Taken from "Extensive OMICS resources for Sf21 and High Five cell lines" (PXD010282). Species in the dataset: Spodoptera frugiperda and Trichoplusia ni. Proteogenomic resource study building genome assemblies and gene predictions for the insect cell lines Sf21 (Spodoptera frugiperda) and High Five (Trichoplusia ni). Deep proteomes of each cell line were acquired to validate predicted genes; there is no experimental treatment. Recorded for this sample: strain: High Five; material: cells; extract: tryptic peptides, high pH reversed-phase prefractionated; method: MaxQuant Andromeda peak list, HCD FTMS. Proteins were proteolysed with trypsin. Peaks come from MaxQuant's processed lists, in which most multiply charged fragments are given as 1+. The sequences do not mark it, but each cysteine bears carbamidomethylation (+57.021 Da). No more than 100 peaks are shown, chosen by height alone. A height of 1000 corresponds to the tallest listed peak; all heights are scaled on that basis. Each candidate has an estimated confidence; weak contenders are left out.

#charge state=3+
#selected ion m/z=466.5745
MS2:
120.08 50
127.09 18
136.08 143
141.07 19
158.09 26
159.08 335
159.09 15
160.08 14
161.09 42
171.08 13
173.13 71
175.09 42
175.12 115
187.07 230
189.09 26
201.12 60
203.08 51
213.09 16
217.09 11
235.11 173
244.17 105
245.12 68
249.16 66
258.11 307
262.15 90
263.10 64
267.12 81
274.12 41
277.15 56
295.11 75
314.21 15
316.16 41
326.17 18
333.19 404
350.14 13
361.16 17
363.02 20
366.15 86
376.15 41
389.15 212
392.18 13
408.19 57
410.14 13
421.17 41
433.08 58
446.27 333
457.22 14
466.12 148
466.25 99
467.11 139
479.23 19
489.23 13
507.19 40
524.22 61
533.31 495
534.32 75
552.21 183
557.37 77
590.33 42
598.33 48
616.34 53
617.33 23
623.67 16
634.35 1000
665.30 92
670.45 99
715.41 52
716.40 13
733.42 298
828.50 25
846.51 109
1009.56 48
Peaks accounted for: y1 +R at 175.12, y2 +S at 262.15, y3 +A at 333.19, y4 +L at 446.27, y5 +S at 533.31, y6 +T at 634.35, y7 +V at 733.42, y8 +L at 846.51, y9 +Y at 1009.56, b2 +DA at 187.07, b3 +A at 258.11, b4 +M at 389.15, b5 +Y at 552.21, b6 +L at 665.30, y1-NH3 at 158.09, y2-NH3 at 245.12, y3-NH3 at 316.16, y6-H2O at 616.34, y7-H2O at 715.41, y8-H2O at 828.50, a2 at 159.08, a5 at 524.22, int TS-CO at 161.09, int TS-H2O at 171.08, int VT-CO at 173.13, int AM-CO at 175.09, int TS at 189.09, int VT at 201.12, int AM at 203.08, int YL-CO at 249.16, int MY-CO at 267.12, int AAM at 274.12, int YL at 277.15, int MY at 295.11, int LVT at 314.21, int AMY at 366.15, int MYL at 408.19, int AMYL at 479.23, Imm-Y at 136.08, a2 isotope at 160.08
Call: DAAMYLVTSLASR
Reliability: confident
Close rivals: none
Modified residues: none
Molecular formula: C60H100N16O20S
Precursor mass error: -0.3 ppm
Share of listed intensity explained: 78%
Precursor neutral mass: 1396.702 Da
Order taken from the database: D1-A2